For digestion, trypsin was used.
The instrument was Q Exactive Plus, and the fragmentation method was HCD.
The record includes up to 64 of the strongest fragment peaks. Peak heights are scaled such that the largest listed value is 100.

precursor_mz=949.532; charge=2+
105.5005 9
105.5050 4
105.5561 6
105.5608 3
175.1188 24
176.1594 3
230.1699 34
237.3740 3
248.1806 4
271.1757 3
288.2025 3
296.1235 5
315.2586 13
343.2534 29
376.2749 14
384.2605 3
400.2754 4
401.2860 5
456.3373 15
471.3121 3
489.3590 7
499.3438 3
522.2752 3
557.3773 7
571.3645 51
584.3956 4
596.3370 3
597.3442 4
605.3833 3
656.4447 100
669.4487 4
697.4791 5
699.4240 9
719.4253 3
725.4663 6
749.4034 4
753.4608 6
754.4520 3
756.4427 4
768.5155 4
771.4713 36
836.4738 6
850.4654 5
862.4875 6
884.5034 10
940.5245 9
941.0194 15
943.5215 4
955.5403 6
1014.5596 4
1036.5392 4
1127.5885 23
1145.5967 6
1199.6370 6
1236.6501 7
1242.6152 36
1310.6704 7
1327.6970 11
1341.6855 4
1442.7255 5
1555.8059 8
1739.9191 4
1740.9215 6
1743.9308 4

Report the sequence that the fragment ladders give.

Since the precursor at m/z 949.532 has charge 2+, its neutral mass is 1897.049 Da.

y-ion series, C-terminus onward, starting at 19.018 (water plus a proton):
y1 175.1188: +156.1010 = R
y2 288.2025: +113.0837 = L/I
y3 401.2860: +113.0835 = L/I
y ion 557.3773: +156.0913 = a mass that would fit R, or G + V
y ion 656.4447: +99.0674 = V
y ion 771.4713: +115.0266 = tentatively D
y ion 943.5215: +172.0502 = a mass that would fit D + G
y ion 1014.5596: +71.0381 = A
y ion 1199.6370: +185.0774 = a mass that would fit A + N, or G + Q
y ion 1327.6970: +128.0600 = Q
y ion 1442.7255: +115.0285 = D
y ion 1555.8059: +113.0804 = L/I
Delta (MH+ - last y): 342.25 = L/I with the terminal +229.16

b series, read from the N-terminus, beginning at a proton (1.007):
b1 343.2534: +342.2461 = L/I with the terminal +229.16
b2 456.3373: +113.0839 = L/I
b3 571.3645: +115.0272 = D
b4 699.4240: +128.0595 = Q
b5 756.4427: +57.0187 = G
b6 884.5034: +128.0607 = Q
b7 955.5403: +71.0369 = A
b9 1127.5885: +172.0482 = a mass that would fit D + G
b10 1242.6152: +115.0267 = tentatively D
b11 1341.6855: +99.0703 = V

Result: (tmt)-LLDQGQA[gap 172.0482][gap 115.0267]V[gap 156.0913]LLR, incomplete where a mass is shown. L is written for L/I.

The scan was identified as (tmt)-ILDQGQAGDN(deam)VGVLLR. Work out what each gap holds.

172.0482 = GD (calculated 172.048)
115.0267 = N(deam) (calculated 115.027)
156.0913 = GV (calculated 156.090)
Calculated mass 1897.047 Da; observed 1897.049 Da.

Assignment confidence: 99%
Annotation: 175.1188 (y1+), 230.1699 (cleaved tag), 271.1757 (y2-NH3+), 288.2025 (y2+), 315.2586 (a1+), 343.2534 (b1+), 384.2605 (y3-NH3+), 401.2860 (y3+), 456.3373 (b2+), 557.3773 (y5+), 571.3645 (b3+), 656.4447 (y6+), 699.4240 (b4+), 754.4520 (y7-NH3+), 756.4427 (b5+), 771.4713 (y7+), 884.5034 (b6+), 940.5245 (p-H2O++), 941.0194 (p-NH3++), 943.5215 (y9+), 955.5403 (b7+), 1014.5596 (y10+), 1127.5885 (b9+), 1199.6370 (y12+), 1242.6152 (b10+), 1310.6704 (y13-NH3+), 1327.6970 (y13+), 1341.6855 (b11+), 1442.7255 (y14+), 1555.8059 (y15+)